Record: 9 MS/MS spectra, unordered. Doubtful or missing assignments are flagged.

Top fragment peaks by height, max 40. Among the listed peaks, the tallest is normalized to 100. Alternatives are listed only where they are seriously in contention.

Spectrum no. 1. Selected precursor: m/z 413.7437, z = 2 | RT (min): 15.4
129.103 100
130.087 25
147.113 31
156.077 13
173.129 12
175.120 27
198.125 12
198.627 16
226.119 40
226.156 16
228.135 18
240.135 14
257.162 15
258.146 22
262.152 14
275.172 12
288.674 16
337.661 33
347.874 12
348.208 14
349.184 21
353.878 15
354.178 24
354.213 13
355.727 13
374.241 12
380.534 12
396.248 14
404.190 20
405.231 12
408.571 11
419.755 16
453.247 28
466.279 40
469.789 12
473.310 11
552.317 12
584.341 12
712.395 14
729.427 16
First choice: unassigned

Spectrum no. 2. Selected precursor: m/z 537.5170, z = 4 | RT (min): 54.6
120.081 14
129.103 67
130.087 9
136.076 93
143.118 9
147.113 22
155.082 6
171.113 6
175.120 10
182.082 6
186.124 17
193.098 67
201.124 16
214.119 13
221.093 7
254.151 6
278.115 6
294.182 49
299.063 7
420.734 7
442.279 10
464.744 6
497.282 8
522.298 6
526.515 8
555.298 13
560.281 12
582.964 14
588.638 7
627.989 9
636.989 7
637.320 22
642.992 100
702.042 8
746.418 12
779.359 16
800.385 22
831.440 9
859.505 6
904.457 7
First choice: no confident match

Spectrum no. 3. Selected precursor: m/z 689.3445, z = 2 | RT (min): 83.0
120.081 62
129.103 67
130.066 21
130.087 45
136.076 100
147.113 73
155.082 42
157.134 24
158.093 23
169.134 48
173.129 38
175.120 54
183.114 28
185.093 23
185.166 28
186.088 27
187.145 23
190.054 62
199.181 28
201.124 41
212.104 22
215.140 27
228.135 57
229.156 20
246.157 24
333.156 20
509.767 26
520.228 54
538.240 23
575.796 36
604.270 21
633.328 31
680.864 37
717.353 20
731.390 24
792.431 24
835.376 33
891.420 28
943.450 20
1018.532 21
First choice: [Acetyl]-M[Oxidation]LGPEGGEGFVVK
Est. probability: 0.45
Fragment assignments: 120.081 (imm F), 129.103 (y1-H2O), 130.087 (y1-NH3), 147.113 (y1), 190.054 (b1), 229.156 (y2-NH3), 509.767 (y10 2+), 792.431 (y8), 1018.532 (y10)

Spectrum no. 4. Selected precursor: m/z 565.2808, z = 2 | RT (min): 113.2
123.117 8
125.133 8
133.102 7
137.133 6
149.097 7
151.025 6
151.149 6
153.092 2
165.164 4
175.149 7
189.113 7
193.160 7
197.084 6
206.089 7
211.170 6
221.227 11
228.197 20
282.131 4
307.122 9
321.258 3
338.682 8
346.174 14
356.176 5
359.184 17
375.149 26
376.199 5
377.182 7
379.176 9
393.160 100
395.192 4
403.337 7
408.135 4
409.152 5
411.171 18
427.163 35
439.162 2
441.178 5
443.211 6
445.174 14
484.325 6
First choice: none found

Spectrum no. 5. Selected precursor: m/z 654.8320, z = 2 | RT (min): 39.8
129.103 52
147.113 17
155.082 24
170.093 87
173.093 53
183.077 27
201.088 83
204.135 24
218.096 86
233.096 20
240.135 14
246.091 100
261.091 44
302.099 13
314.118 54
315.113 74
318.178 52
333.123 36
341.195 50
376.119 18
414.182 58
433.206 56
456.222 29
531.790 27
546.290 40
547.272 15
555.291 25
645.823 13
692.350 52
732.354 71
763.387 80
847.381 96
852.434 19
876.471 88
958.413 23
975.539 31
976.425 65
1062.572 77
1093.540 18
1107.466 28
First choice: no confident match

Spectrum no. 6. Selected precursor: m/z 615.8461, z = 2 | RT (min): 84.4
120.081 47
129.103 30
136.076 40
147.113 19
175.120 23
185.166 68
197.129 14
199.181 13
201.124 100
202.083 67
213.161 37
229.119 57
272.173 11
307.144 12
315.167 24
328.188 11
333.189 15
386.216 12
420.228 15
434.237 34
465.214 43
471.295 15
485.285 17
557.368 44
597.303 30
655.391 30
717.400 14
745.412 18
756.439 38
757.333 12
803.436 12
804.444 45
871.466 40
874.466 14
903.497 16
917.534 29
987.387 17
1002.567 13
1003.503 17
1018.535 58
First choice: VEVVSPLSSWK
Est. probability: 0.70
Fragment assignments: 129.103 (y1-H2O), 147.113 (y1), 201.124 (a2), 229.119 (b2), 328.188 (b3), 333.189 (y2), 420.228 (y3), 717.400 (y6), 903.497 (y8), 1002.567 (y9)

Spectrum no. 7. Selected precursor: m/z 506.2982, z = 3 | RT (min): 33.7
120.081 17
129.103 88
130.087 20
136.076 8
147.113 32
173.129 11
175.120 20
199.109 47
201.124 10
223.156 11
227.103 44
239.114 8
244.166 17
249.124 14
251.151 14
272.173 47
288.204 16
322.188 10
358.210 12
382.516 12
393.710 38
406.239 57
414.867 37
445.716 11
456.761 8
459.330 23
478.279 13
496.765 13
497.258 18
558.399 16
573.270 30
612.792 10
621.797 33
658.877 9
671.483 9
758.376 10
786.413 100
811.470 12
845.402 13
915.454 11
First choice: no reliable match

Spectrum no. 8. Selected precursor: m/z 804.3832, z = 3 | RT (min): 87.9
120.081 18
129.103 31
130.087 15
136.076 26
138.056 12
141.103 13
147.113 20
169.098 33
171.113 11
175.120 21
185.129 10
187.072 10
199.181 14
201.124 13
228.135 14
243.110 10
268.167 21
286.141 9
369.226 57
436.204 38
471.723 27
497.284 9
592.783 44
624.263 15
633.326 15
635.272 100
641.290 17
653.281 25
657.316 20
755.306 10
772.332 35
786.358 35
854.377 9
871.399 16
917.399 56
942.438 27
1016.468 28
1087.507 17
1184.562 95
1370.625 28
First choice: QNPSDVMVAVGEPAVMEC[Carbamidomethyl]QPPR
Est. probability: 0.99
Chemical formula: C100H163N29O34S3
Explained intensity: 64%
From protein: Roundabout homolog 1 (ROBO1, Q9Y6N7)
Residues: 174-195
Order taken from the database: Q1-N2, P3-V6, G11-E12
Fragment assignments: 141.103 (int(PA-CO)), 169.098 (int(PA)), 171.113 (int(VA)), 175.120 (y1), 187.072 (int(GE)), 228.135 (int(AVG)), 243.110 (b2), 268.167 (int(PAV)), 286.141 (int(VGE)), 369.226 (y3), 497.284 (y4), 592.783 (y10 2+), 624.263 (b6-NH3), 641.290 (b6), 657.316 (y5), 755.306 (b7-NH3), 772.332 (b7), 786.358 (y6), 854.377 (b8-NH3), 871.399 (b8), 917.399 (y7), 942.438 (b9), 1016.468 (y8), 1087.507 (y9), 1184.562 (y10), 1370.625 (y12)

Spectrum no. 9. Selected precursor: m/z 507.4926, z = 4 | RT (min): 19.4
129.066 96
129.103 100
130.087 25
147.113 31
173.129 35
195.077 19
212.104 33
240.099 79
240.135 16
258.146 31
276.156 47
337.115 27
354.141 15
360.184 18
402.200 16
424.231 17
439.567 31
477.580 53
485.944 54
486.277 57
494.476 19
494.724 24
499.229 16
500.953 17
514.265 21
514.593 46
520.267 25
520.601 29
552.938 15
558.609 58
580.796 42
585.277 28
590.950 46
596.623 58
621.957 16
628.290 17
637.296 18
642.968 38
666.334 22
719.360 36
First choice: [Gln->pyro-Glu]-QQNDQNRPSEKGEKEEK
Est. probability: 0.99
Chemical formula: C81H131N27O34
Explained intensity: 55%
From protein: Nuclear speckle splicing regulatory protein 1 (NSRP1, Q9H0G5)
Residues: 397-413
Order taken from the database: Q1-Q2, P8-E10, G12-E15
Fragment assignments: 129.103 (y1-H2O), 130.087 (y1-NH3), 147.113 (y1), 212.104 (a2), 240.099 (b2), 258.146 (y2-H2O), 276.156 (y2), 337.115 (b3-NH3), 354.141 (b3), 360.184 (y6 2+), 402.200 (int(SEKG)), 424.231 (y7 2+), 439.567 (y11 3+), 477.580 (y12 3+), 520.267 (y13 3+), 520.601 (y13 3+ 13C), 558.609 (y14 3+), 580.796 (y10 2+), 596.623 (y15 3+), 719.360 (y6)

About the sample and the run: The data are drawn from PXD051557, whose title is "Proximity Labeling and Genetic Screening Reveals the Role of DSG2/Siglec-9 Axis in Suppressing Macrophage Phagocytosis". Biological source: Homo sapiens. Sample details: strain: A375 melanoma cell line; material: cells; extract: streptavidin enrichment of biotinylated proteins. Enzyme: trypsin. Fragmentation by HCD; spectra measured on Q Exactive.